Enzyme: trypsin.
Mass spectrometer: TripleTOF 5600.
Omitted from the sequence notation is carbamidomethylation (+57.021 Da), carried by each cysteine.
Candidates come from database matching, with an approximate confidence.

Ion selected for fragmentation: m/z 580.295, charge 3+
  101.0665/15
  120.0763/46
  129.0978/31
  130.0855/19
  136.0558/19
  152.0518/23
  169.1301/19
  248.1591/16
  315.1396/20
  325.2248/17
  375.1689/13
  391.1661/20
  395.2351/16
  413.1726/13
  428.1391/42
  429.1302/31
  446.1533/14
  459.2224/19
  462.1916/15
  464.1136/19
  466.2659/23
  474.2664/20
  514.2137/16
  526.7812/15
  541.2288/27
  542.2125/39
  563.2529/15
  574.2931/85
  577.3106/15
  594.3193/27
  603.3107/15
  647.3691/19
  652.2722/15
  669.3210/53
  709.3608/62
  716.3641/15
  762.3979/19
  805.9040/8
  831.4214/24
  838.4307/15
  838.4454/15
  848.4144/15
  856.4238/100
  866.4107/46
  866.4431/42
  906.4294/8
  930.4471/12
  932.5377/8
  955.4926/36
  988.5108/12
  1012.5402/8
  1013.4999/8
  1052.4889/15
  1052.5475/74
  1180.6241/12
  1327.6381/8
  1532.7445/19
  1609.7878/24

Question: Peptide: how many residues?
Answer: The peptide has 15 residues.

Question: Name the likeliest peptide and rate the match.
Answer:
  QSDDLKPVFDQAFTK [high]

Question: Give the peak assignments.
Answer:
y1-17	130.0855
y2	248.1591
int KPV	325.2248
int FDQ	391.1661
y3	395.2351
b4-18	428.1391
b4-17	429.1302
b4	446.1533
int PVFD	459.2224
y4	466.2659
y9(2+)	526.7812
b5-18	541.2288
b5-17	542.2125
precursor-18(3+)	574.2931
y5	594.3193
y11(2+)	647.3691
b6-18	669.3210
y6	709.3608
y13(2+)	762.3979
y14(2+)	805.9040
y7	856.4238
b8-17	866.4107
y8	955.4926
b9-17	1013.4999
y9	1052.5475
y10	1180.6241
b12-17	1327.6381

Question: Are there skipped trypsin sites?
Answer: None present.